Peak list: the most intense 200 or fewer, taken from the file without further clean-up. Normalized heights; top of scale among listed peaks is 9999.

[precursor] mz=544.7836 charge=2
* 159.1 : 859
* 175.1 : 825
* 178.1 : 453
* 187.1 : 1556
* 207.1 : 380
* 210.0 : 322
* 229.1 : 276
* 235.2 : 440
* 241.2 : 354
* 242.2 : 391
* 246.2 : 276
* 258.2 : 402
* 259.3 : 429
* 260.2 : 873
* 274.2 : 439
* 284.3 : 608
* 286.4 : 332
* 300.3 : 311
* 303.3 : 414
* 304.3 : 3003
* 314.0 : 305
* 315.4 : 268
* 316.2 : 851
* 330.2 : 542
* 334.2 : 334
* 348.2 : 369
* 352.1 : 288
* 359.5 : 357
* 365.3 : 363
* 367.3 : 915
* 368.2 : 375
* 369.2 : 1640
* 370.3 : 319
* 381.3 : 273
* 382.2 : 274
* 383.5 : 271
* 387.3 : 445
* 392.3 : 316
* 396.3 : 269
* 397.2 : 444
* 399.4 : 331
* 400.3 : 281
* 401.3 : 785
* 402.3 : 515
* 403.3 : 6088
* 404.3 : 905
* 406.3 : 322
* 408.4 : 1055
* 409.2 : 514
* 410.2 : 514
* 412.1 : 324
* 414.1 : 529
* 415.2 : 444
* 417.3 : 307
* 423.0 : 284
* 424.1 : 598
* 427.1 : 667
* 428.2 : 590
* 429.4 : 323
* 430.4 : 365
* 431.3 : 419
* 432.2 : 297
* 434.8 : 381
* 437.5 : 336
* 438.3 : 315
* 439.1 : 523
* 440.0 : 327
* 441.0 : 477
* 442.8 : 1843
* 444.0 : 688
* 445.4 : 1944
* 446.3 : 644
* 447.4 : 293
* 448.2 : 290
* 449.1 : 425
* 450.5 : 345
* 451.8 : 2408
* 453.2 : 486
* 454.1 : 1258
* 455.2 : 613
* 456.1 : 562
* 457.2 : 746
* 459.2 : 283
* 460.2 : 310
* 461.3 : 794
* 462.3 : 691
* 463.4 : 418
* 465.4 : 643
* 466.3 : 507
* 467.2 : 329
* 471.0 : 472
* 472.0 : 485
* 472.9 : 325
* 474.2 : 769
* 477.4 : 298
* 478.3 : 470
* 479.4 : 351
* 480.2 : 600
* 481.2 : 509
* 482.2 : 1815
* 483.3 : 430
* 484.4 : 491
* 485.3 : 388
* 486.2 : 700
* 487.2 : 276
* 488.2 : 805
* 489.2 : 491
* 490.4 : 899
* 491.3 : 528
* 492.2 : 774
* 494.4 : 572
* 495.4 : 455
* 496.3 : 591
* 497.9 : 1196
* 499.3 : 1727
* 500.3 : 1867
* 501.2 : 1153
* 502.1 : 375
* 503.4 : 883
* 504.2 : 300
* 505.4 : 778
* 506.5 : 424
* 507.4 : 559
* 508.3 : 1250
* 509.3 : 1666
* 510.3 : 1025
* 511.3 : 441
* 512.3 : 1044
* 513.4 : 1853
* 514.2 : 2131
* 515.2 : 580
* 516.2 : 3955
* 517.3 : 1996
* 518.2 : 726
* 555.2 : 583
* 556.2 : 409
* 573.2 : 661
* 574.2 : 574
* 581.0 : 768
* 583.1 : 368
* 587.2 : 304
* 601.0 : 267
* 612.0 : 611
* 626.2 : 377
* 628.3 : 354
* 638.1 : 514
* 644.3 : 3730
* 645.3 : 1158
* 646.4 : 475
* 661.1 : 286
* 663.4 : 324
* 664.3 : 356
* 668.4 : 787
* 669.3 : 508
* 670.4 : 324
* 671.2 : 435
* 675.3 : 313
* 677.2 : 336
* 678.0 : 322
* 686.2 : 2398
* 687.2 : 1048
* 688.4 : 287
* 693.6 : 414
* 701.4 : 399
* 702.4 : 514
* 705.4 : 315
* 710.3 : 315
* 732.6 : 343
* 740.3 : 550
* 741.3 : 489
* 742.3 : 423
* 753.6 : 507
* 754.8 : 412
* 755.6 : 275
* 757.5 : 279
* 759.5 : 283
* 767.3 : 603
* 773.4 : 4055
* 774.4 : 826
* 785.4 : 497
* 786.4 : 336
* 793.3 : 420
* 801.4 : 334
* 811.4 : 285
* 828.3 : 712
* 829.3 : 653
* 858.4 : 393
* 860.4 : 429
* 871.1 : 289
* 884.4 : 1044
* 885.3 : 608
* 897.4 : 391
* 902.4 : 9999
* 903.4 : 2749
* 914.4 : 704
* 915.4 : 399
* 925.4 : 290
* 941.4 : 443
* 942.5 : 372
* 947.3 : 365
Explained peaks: y(1) +R 175.1; y(2) +E 304.3; y(3) +V 403.3; y(4) +I 516.2; y(5) +Q 644.3; y(6) +E 773.4; y(7) +E 902.4; y(7)++ 451.8; b(2) +SV 187.1; b(3) +E 316.2; b(5) +EQ 573.2; b(6) +I 686.2; b(7) +V 785.4; b(8) +E 914.4; y(4)-NH3 499.3; y(7)-H2O 884.4; a(2) 159.1; y(3) iso1 404.3; y(5) iso1 645.3; b(6) iso1 687.2; y(6) iso1 774.4; y(7) iso1 903.4; b(8) iso1 915.4
First choice: SVEEQIVER [very high]
Modifications: none
Calculated mass: 1087.5510 Da
Mass error: +1.6 ppm
Intensity explained: 35%
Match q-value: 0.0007
Observed mass: 1087.553 Da
Residues whose order the peaks leave open: S1-V2

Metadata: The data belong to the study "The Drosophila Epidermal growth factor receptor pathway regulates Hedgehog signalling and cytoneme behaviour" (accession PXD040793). Organism of origin: Drosophila melanogaster. Sample conditions: material: whole larvae; genotype: act-Gal4, Gal80ts > UAS-Ihog-RFP; treatment: RFP-Trap pull-down of Ihog-RFP; time: 18 h transgene expression; extract: RFP-Trap immunoprecipitate. The protease used was trypsin. Spectra from LTQ Orbitrap Velos, fragmentation method CID. MS2 resolution: low (0.5 m/z tolerance).